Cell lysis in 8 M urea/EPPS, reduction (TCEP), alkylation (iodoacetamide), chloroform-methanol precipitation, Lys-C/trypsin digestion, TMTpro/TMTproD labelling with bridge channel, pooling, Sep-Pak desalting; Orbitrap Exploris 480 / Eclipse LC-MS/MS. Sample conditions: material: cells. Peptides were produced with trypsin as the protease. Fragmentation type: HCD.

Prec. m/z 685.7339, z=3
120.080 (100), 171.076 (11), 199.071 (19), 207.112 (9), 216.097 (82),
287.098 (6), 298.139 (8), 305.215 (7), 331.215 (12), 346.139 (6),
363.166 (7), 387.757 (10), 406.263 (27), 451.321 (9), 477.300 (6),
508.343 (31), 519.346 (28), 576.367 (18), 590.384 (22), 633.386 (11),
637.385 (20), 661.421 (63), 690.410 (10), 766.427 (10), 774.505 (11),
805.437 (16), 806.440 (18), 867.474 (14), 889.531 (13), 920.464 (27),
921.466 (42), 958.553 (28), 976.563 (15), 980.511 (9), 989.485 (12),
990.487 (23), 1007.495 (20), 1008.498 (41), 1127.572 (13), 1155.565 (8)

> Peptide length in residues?
A total of 14 residues.

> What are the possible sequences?
(+304.21)-ATLALDSVLTEEGK(+304.21)
Conf.: 0.98

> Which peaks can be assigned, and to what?
305.215: tag ion
451.321: y1
477.300: b2
508.343: y2
590.384: b3
637.385: y3
661.421: b4
766.427: y4
774.505: b5
867.474: y5
889.531: b6
958.553: b7-H2O
976.563: b7